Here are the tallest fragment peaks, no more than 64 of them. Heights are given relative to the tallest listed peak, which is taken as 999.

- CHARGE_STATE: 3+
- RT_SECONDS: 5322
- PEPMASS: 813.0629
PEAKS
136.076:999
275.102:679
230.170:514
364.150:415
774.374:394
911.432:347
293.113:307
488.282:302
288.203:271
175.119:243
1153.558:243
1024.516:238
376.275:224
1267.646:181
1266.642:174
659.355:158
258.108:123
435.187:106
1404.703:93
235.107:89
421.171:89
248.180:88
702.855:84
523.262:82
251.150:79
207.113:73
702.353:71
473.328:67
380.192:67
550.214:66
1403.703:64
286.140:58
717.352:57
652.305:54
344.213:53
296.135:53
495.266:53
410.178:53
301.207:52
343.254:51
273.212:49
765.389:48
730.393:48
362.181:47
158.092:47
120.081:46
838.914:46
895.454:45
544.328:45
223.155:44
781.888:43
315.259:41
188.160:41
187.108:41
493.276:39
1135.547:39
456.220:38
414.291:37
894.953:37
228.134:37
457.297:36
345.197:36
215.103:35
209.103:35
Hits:
  (+42.01)-SYAADVLNSAHLELHGGGDAELR - high
Modifications: acetylation on the N-terminus | Chemical formula: C104H161N31O37 | Theoretical neutral mass: 2436.1670 Da | Intensity explained: 77% | Backbone bonds with an ion: 15 of 22 | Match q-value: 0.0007 | From protein: Inactive selenide, water dikinase-like protein (Sps1, O18373) | Position in protein: 2-24 | Organism: Drosophila melanogaster | Neutral mass: 2436.167 Da | Stretches of unproven order: S1-Y2, L7-A10, G17-D19, A20-E21
Labelled peaks:
136.076,imm. Y
158.092,y1-NH3
175.119,y1
187.108,int. DV-CO
207.113,int. YA-CO
209.103,int. AH
215.103,int. DV
223.155,int. HL-CO
228.134,int. LN
235.107,int. YA
251.150,int. HL
258.108,int. AAD
275.102,b2-H2O
286.140,int. ADV
288.203,y2
293.113,b2
296.135,int. SAH
362.181,int. HLE-H2O
364.150,b3
380.192,int. HLE
410.178,int. NSAH
421.171,int. YAAD
435.187,b4
456.220,y9²⁺
488.282,y4
493.276,int. HLEL
550.214,b5
702.353,y13²⁺
702.855,y13²⁺+i
717.352,y7
774.374,y8
894.953,y17²⁺
895.454,y17²⁺+i
911.432,y9
1024.516,y10
1135.547,y11-H2O
1153.558,y11
1266.642,y12
1267.646,y12+i
1403.703,y13
1404.703,y13+i

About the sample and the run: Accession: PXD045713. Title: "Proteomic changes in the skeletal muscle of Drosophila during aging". Taxonomy: Drosophila melanogaster. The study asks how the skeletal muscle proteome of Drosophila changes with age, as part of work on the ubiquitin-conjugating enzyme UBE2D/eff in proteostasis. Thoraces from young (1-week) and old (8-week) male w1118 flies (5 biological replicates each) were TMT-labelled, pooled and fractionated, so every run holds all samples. Sample details: run type: fraction series; strain: w1118; material: thorax (skeletal muscle), male; mixed conditions: age 1 week and 8 weeks; fraction: 7. Digestion of the proteins employed trypsin. Fragment spectra were generated by HCD and measured on Orbitrap Fusion.